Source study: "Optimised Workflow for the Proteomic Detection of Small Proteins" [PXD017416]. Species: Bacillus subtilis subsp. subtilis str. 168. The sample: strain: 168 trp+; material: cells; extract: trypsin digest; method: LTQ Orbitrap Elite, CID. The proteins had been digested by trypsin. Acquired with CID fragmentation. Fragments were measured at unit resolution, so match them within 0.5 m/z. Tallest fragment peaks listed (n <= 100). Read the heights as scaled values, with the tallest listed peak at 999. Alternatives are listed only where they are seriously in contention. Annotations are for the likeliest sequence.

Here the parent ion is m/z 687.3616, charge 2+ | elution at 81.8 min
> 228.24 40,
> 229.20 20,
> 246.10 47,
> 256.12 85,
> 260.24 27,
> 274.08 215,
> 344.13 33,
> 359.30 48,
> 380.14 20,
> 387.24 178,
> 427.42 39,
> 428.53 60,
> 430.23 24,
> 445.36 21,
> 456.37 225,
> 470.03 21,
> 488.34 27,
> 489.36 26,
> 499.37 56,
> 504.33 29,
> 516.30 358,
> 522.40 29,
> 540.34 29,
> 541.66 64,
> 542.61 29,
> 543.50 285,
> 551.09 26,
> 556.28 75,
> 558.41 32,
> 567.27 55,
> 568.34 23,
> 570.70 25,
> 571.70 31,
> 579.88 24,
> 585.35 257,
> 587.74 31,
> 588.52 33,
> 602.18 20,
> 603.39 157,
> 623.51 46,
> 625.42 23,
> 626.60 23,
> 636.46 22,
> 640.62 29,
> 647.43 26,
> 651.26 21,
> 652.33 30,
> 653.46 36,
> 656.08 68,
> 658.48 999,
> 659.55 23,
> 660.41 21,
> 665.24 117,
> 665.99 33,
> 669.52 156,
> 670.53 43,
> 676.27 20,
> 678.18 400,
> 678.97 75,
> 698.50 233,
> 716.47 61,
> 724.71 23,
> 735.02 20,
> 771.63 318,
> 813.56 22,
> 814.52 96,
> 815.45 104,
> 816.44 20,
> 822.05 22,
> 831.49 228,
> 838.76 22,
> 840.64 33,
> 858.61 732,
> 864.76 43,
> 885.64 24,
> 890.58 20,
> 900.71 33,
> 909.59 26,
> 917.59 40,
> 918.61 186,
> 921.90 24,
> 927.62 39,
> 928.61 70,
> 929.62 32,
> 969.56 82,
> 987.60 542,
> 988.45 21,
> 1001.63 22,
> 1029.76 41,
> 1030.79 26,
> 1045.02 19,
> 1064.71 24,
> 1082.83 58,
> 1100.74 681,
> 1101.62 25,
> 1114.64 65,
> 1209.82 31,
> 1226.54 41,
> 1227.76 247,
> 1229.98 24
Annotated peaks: y2+ +IK 260.24 | y4+ +PV 456.37 | y5+ +S 543.50 | y6+ +D 658.48 | y7+ +I 771.63 | y8+ +S 858.61 | y9+ +E 987.60 | y10+ +L 1100.74 | b2+ +[Carbamidomethyl]-SE 274.08 | b3+ +L 387.24 | b4+ +E 516.30 | b5+ +S 603.39 | b6+ +I 716.47 | b7+ +D 831.49 | b8+ +S 918.61 | b10+ +PV 1114.64 | b11+ +I 1227.76 | y8-H2O+ 840.64 | y9-H2O+ 969.56 | b2-H2O+ 256.12 | b5-H2O+ 585.35 | b6-H2O+ 698.50 | b7-H2O+ 813.56 | a4+ 488.34 | parent-H2O++ 678.18 | y6+ isotope 659.55 | y9+ isotope 988.45 | y10+ isotope 1101.62
Interpretation: [Carbamidomethyl]-SELESIDSPVIK (confidence 85%)
Modified residues: carbamidomethylation on the N-terminus
Formula: C59H100N14O23
Precursor mass error: +0.1 ppm
Explained intensity: 71%
Bond coverage: 9 of 11
Protein's organism: Bacillus subtilis
Measured neutral mass: 1372.709 Da